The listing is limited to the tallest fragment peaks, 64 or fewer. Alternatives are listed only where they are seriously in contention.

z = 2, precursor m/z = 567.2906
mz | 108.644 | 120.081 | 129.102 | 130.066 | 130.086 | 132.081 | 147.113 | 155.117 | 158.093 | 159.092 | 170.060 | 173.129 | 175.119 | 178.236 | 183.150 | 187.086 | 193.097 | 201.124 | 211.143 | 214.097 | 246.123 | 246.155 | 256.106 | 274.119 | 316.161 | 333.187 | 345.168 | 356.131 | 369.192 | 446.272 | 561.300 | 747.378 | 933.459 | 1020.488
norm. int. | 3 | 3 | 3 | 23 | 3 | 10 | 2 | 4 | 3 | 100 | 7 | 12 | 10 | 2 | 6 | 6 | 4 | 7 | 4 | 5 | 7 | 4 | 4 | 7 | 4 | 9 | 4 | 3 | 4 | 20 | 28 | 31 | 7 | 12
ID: LSWWDISAR
Reliability: high, 99%
PTMs: none | Chemical formula: C53H76N14O14 | Matched intensity: 74% | Cleavages seen: 8 of 8 | Source protein: Outer membrane receptor, TonB dependent (fhuE, Q0K0L0) | Taxon: Cupriavidus necator | Measured neutral mass: 1132.567 Da | Stretches of unproven order: none
Fragment assignments:
159.09,immonium W
747.38,y6
561.30,y5
446.27,y4
173.13,a2
1020.49,y8
175.12,y1
333.19,y3
201.12,b2
246.12,SW-28 internal
274.12,SW internal
933.46,y7
316.16,y3-17
246.16,y2
369.19,b3-18
256.11,SW-18 internal
158.09,y1-17

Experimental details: Sample from Cupriavidus necator H16. Conditions of this sample: strain: Re2058/pCB113 (derived from H16); material: promoter pull-down eluate from crude protein extract; medium: mineral salts medium with canola oil and urea; treatment: promoter DNA pull-down. Digestion of the proteins employed trypsin. Recorded on Q Exactive HF. Where isotope peaks gave a fragment's charge, it was converted to its singly charged m/z.